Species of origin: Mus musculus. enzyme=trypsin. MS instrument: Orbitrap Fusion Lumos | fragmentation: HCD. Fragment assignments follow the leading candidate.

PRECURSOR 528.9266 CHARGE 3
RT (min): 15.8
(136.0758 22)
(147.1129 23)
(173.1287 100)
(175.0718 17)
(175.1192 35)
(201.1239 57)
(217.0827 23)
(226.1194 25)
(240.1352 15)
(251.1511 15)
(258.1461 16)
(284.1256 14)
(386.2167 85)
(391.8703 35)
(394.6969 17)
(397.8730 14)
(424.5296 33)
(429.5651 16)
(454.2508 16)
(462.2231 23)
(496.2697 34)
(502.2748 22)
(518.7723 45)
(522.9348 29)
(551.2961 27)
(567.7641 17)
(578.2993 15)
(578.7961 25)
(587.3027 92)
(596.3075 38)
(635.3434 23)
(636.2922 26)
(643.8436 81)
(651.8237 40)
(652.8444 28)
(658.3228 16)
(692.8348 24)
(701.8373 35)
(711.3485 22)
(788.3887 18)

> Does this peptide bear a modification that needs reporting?
Yes, the peptide is modified: phosphorylation on T10.

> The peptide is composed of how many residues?
Its length is 13 residues.

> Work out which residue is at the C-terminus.
Arginine, i.e. R.

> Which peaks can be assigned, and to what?
175.12: y1 +R | 386.22: y3 +PN | 284.13: y4++ +T(+79.97) | 567.76: y9++ | 636.29: y10++ +H | 424.53: y10+++ | 692.83: y11++ +L | 462.22: y11+++ | 201.12: b2 +SL | 454.25: y8-H3PO4++ | 518.77: y9-H3PO4++ | 587.30: y10-H3PO4++ | 643.84: y11-H3PO4++ | 788.39: b7-NH3 | 394.70: b7-NH3++ | 551.30: b10-H3PO4++ | 173.13: a2 | 496.27: p-H3PO4+++ | 522.93: p-H2O+++ | 226.12: internal QP | 251.15: internal LH

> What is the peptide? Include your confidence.
SLLHEQPRGT(+79.97)PNR, confident, 99%